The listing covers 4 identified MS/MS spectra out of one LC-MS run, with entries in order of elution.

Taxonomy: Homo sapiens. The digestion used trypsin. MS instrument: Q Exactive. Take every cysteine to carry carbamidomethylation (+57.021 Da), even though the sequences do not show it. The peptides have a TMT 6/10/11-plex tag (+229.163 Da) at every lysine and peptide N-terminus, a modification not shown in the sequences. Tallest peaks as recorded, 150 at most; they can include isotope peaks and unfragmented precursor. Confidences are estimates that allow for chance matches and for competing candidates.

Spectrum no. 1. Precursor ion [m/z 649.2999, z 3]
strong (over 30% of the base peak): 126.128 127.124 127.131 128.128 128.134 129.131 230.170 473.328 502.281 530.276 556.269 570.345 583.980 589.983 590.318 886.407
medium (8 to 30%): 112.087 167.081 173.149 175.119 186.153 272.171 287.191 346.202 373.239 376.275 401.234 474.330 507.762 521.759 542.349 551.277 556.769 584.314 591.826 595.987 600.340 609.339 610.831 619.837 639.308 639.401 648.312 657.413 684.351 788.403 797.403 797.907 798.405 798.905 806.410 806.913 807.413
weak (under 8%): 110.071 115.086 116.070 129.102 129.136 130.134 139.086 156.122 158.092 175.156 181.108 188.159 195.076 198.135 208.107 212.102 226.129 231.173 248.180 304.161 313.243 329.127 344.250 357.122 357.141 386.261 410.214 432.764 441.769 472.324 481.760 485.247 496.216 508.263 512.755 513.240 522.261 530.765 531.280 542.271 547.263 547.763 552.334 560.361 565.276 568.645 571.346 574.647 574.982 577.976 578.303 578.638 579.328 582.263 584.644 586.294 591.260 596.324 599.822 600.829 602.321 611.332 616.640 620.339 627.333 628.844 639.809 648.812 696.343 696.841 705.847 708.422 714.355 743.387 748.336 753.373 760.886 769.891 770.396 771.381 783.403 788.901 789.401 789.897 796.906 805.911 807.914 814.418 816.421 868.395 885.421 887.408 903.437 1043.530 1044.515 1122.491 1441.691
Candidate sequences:
- GNEPGSDRS[Phospho]PS[Phospho]PK, probability 99%
Formula: C69[13C]8H128N20[15N]2O32P2
Bond coverage: 10 of 12
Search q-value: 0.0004
Order not fixed by the main ion series: S9-S11
Labelled peaks:
y1 +K 376.275
y2 +P 473.328
b1 +G 287.191
b2 +N 401.234
b3 +E 530.276
b4 +P 627.333
b5 +G 684.351
b6 +S 771.381
b7 +D 886.407
b8^2+ +R 521.759
y3-H3PO4 542.349
y4-H3PO4 639.401
b6-H2O 753.373
b7-H2O 868.395
b8-H2O^2+ 512.755
b8-NH3^2+ 513.240
b9-H3PO4^2+ 556.269
a2 373.239
a3 502.281
a6 743.387
p-H3PO4^3+ 616.640
int. PGSD 357.141
R-NH3 immonium 112.087
tag ion 230.170
reporter 126.128
reporter 127.124
reporter 127.131
reporter 128.128
reporter 128.134
reporter 129.131
reporter 129.136
reporter 130.134
tag ion iso1 231.173
y2 iso1 474.330
b8^2+ iso1 522.261
b3 iso1 531.280
b9-H3PO4^2+ iso1 556.769
b7 iso1 887.408

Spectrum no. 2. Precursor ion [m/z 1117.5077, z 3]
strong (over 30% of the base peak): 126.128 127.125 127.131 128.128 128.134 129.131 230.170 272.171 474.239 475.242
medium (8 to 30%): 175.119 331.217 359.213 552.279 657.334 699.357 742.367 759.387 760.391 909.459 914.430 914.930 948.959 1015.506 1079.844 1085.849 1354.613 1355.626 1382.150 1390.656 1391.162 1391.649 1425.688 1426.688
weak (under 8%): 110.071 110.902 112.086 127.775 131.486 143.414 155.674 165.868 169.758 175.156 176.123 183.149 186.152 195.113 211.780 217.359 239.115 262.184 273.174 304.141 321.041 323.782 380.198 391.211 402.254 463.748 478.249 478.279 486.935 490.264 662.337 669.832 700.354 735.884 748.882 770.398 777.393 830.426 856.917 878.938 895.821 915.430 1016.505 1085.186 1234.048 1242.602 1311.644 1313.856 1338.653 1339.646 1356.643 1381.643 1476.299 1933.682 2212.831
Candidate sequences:
- EDPQARPLEGSSSEDSPPEGQAPPSHS[Phospho]PR, probability 95%
Formula: C133[13C]4H214N40[15N]O55P
Bond coverage: 9 of 28
Order not fixed by the main ion series: P3-Q4, A5-R6, P7-S12, S13-E14, S16-S27
Labelled peaks:
y1 +R 175.119
y2 +P 272.171
b1 +E 359.213
b2 +D 474.239
b4 +PQ 699.357
b6^2+ +AR 463.748
b12^2+ 748.882
b14^2+ +SE 856.917
b15^2+ +D 914.430
y4-H3PO4 478.249
y6-H3PO4 662.337
y7-H3PO4 759.387
y7-H3PO4^2+ 380.198
y8-H3PO4 830.426
y10-H3PO4 1015.506
y13-H3PO4 1338.653
y13-H3PO4^2+ 669.832
y14-H3PO4 1425.688
b6-NH3 909.459
a1 331.217
int. PP 195.113
H immonium 110.071
R-NH3 immonium 112.086
tag ion 230.170
reporter 126.128
reporter 127.125
reporter 127.131
reporter 128.128
reporter 128.134
reporter 129.131
y1 iso1 176.123
y2 iso1 273.174
b2 iso1 475.242
b4 iso1 700.354
y7-H3PO4 iso1 760.391
b15^2+ iso1 914.930
b15^2+ iso2 915.430
y10-H3PO4 iso1 1016.505
y13-H3PO4 iso1 1339.646
y14-H3PO4 iso1 1426.688

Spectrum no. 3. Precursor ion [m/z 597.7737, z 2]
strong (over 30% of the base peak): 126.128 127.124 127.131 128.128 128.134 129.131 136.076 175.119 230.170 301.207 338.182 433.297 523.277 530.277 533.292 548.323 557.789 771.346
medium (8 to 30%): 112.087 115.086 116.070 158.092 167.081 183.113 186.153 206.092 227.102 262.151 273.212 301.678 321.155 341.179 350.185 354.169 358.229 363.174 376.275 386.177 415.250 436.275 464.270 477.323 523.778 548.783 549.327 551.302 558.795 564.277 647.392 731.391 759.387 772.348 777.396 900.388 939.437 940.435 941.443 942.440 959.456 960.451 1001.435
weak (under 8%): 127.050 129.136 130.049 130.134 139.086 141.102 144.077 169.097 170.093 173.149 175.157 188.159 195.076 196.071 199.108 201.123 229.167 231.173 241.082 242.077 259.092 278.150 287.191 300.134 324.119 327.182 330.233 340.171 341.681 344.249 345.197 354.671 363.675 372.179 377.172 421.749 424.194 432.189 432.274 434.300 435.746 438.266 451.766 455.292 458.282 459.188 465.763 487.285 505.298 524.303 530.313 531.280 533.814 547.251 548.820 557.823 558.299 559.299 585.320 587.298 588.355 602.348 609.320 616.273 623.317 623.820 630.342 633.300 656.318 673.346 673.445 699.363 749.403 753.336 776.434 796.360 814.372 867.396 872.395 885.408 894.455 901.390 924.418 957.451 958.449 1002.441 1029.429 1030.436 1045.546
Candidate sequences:
- AYS[Phospho]PEYR, probability 98%
Formula: C48[13C]4H77N11[15N]O18P
Bond coverage: 5 of 6
Order not fixed by the main ion series: P4-E5
Labelled peaks:
y1 +R 175.119
y2 +Y 338.182
y4 +PE 564.277
b1 +A 301.207
b2 +Y 464.270
y1-NH3 158.092
y2-NH3 321.155
y4-NH3 547.251
y5-H3PO4 633.300
y6-H3PO4 796.360
b3-H3PO4 533.292
b4-H3PO4 630.342
b5-H3PO4 759.387
a1 273.212
a2 436.275
p-H3PO4^2+ 548.783
R-NH3 immonium 112.087
Y immonium 136.076
tag ion 230.170
reporter 126.128
reporter 127.124
reporter 127.131
reporter 128.128
reporter 128.134
reporter 129.131
reporter 129.136
reporter 130.134
tag ion iso1 231.173

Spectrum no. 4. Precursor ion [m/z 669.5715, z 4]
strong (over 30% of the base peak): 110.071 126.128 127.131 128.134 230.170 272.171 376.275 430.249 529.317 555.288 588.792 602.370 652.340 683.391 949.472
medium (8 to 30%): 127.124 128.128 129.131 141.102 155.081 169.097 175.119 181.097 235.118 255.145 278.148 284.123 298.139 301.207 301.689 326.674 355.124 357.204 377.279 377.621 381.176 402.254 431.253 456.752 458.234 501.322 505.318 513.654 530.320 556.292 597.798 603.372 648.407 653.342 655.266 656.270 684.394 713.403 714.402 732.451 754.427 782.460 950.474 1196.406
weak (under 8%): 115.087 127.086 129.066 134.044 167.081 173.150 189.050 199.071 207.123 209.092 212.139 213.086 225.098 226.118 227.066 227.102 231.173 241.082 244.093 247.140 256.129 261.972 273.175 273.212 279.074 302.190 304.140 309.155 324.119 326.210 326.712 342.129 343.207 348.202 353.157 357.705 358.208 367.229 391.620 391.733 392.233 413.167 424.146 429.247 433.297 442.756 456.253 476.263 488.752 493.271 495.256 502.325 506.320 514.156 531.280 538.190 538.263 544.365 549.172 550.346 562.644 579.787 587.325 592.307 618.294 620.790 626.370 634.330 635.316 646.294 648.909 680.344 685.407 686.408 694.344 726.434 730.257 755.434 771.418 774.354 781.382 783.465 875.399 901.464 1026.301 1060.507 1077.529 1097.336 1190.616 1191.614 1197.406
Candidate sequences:
- AEVPGATGGDS[Phospho]PHLQPAEPPGEPR, probability 95%
- AEVPGAT[Phospho]GGDSPHLQPAEPPGEPR, probability 5%
The site of the modification is ambiguous.
Formula: C109[13C]4H177N31[15N]O41P
Bond coverage: 15 of 23
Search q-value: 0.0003
Order not fixed by the main ion series: T7-H13, P16-A17, G21-E22
Labelled peaks, assuming the first:
y1 +R 175.119
y2 +P 272.171
y4 +GE 458.234
y5 +P 555.288
y5^2+ 278.148
y6 +P 652.340
y6^2+ 326.674
y7 +E 781.382
y9 +PA 949.472
y10 +Q 1077.529
y11 +L 1190.616
b1 +A 301.207
b2 +E 430.249
b3 +V 529.317
b4 +P 626.370
b5 +G 683.391
b6 +A 754.427
y2-NH3 255.145
y5-NH3 538.263
y6-H2O 634.330
y6-NH3 635.316
y10-NH3 1060.507
b13-H3PO4^2+ 694.344
a1 273.212
a2 402.254
a3 501.322
a6 726.434
int. PG-CO 127.086
int. GA 129.066
int. PA-CO 141.102
int. PG 155.081
int. PA 169.097
int. PH-CO 207.123
int. EP-H2O 209.092
int. QP 226.118
int. EP 227.102
int. PH 235.118
int. PGE 284.123
int. PAE 298.139
int. PHL 348.202
int. EPPG 381.176
int. PHLQ 476.263
H immonium 110.071
tag ion 230.170
reporter 126.128
reporter 127.124
reporter 127.131
reporter 128.128
reporter 128.134
reporter 129.131
tag ion iso1 231.173
y2 iso1 273.175
b2 iso1 431.253
a3 iso1 502.325
b3 iso1 530.320
y5 iso1 556.292
y6 iso1 653.342
b5 iso1 684.394
b6 iso1 755.434
y9 iso1 950.474
y11 iso1 1191.614